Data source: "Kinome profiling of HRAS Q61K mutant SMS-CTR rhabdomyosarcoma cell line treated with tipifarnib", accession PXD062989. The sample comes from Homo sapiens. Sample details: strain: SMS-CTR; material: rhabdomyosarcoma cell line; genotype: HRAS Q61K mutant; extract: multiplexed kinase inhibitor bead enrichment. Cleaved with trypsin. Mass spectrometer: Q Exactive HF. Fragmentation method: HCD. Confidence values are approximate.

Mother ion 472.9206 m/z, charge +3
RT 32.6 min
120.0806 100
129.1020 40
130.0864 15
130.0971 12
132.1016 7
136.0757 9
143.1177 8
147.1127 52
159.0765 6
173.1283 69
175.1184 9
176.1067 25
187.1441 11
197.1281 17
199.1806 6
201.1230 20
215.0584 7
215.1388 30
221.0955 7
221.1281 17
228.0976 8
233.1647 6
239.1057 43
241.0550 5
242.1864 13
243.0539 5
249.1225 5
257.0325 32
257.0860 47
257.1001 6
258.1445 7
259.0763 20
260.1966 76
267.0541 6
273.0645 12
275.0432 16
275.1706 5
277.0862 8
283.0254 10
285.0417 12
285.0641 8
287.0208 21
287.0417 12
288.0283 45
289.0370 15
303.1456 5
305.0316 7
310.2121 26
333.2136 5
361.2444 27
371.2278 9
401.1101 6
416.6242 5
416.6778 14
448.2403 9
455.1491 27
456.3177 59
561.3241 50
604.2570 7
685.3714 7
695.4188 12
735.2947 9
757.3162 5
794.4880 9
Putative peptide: FTGSTEVGHLIQK - 0.85; else another sequence or form - 0.15
Modified residues: none
Cleavages seen: 5 of 12
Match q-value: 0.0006
Source protein: Aldehyde dehydrogenase X, mitochondrial (ALDH1B1, P30837)
Protein positions: 260-272
Observed mass: 1415.740 Da
Specificity: one end was not made by the enzyme
Marked peaks:
- y1 +K, 147.1127
- y2 +Q, 275.1706
- y6, 695.4188
- y7 +V, 794.4880
- b2 +FT, 249.1225
- y1-H2O, 129.1020
- y1-NH3, 130.0864
- y2-NH3, 258.1445
- y3-NH3, 371.2278
- a2, 221.1281
- imm F, 120.0806